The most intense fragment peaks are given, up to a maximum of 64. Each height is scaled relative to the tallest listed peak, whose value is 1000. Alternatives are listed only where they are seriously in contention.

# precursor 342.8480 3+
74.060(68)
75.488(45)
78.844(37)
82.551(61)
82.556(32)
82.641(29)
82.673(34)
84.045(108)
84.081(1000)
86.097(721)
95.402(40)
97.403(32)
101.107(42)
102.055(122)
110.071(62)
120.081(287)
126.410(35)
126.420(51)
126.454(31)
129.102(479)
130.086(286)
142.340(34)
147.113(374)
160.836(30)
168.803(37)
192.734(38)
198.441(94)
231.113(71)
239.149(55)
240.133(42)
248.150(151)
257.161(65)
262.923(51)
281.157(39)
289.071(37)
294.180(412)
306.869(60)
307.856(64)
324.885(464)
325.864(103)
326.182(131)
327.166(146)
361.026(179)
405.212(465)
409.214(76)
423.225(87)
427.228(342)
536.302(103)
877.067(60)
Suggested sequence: KQSM[Oxidation]IEFK [confident]
Chemical formula: C45H75N11O14S | Calculated monoisotopic mass: 1025.5216 Da | Precursor error: +0.6 ppm | Matched intensity: 72% | Backbone bonds with an ion: 5 of 7 | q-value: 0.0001 | Protein: Cell division control protein 42 homolog (SMACR_02216, A0A8S8ZPY8) | Protein positions: 135-142 | Species: Sordaria macrospora | Precursor neutral mass: 1025.522 Da
Assigned peaks:
147.113 y1 +K
74.060 y1^2
294.180 y2 +F
423.225 y3 +E
536.302 y4 +I
257.161 b2 +KQ
129.102 y1-18
130.086 y1-17
405.212 y3-18
239.149 b2-18
240.133 b2-17
120.081 b2-18^2
326.182 b3-18
327.166 b3-17
427.228 b4-64
101.107 a1
84.045 imm(E-18)
84.081 imm(K-17)
86.097 imm(L/I)
102.055 imm(E)

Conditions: Sample from Sordaria macrospora. Conditions of this sample: strain: R19027 (wild type); genotype: wild type; genome: PRJNA391581; material: mycelium; time: 7 days; medium: BMM liquid medium; method: trypsin digestion, pH 8. The protease used was trypsin.